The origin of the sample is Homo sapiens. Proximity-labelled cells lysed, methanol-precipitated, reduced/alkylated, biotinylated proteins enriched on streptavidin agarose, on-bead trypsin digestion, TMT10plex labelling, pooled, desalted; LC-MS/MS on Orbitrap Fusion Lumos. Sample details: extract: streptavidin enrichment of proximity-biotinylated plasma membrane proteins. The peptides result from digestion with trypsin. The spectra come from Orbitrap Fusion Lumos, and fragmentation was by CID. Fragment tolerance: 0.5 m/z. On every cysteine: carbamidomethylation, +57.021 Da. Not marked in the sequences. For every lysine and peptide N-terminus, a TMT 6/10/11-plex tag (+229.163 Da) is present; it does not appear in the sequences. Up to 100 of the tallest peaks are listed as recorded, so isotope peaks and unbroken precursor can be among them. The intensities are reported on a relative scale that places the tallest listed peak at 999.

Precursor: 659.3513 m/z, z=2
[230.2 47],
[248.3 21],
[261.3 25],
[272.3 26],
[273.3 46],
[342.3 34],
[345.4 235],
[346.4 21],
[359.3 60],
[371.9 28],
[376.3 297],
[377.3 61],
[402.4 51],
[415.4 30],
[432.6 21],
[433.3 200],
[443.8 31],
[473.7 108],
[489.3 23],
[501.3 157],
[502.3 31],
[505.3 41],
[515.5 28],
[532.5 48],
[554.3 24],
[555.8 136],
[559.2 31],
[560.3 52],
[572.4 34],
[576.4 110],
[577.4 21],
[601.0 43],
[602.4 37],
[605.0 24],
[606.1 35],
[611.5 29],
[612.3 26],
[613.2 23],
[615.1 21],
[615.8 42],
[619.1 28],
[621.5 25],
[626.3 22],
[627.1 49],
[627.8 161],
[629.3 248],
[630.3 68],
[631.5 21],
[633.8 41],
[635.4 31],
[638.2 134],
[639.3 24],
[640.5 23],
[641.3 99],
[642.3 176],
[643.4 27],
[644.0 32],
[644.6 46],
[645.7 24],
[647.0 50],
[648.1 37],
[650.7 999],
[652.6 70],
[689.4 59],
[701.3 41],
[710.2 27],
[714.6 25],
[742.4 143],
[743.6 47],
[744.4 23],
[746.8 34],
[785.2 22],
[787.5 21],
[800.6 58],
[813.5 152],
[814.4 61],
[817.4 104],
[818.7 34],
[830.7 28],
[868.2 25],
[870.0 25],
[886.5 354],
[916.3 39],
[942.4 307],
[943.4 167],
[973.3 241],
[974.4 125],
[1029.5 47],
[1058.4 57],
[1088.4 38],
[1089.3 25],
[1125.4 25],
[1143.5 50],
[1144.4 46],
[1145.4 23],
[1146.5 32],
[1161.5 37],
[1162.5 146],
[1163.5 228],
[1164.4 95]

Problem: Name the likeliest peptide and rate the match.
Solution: DGVQLAESNR
Confidence in the match: 99%
Could also be: none in contention

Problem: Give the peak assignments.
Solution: 650.7 prec-H2O(2+), 942.4 b7, 376.3 y3, 629.3 b4, 973.3 y9, 345.4 b1 or y6(2+), 943.4 b7 13C, 501.3 b3, 813.5 b6, 742.4 b5, 974.4 y9 13C, 576.4 y5, 817.4 y7, 630.3 b4 13C, 377.3 y3 13C, 814.4 b6 13C, 689.4 y6, 1143.5 b9, 743.6 b5 13C, 1029.5 b8, 1144.4 b9 13C, 505.3 y4, 502.3 b3 13C, 611.5 b4-H2O, 577.4 y5 13C

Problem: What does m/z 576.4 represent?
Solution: The annotation at m/z 576.4 is y5, which stands for the last 5 residues (AESNR), charge 1+.

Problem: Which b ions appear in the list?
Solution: b3, b4, b5, b6, b7, b8 and b9.